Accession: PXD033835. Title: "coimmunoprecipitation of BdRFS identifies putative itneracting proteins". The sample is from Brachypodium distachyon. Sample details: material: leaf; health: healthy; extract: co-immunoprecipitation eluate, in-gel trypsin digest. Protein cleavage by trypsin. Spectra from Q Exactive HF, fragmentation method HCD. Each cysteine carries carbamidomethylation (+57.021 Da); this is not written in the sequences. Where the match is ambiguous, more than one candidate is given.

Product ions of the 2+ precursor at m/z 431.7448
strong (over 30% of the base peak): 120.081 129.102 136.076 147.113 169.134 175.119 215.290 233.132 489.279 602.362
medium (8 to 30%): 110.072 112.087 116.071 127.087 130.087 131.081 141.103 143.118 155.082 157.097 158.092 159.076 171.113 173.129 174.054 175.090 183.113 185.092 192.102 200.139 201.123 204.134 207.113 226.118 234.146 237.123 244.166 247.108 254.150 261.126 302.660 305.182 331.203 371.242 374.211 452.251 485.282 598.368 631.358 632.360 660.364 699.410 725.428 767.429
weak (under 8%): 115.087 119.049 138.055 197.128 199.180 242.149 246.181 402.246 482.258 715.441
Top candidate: M(ox)ILSAVGR (confident, 99%)
Intensity explained: 26% | From protein: alpha-glucan, water dikinase (LOC100827121, I1GYJ5) | Protein positions: 642-649 | Taxon: Brachypodium distachyon | Observed mass: 861.475 Da
Fragment annotation: 112.09 is Imm-R-NH3; 158.09 is y1-NH3; 175.12 is y1; 197.13 is b2-CH4SO; 233.13 is a2; 261.13 is b2; 374.21 is b3; 402.25 is y4; 489.28 is y5; 602.36 is y6; 715.44 is y7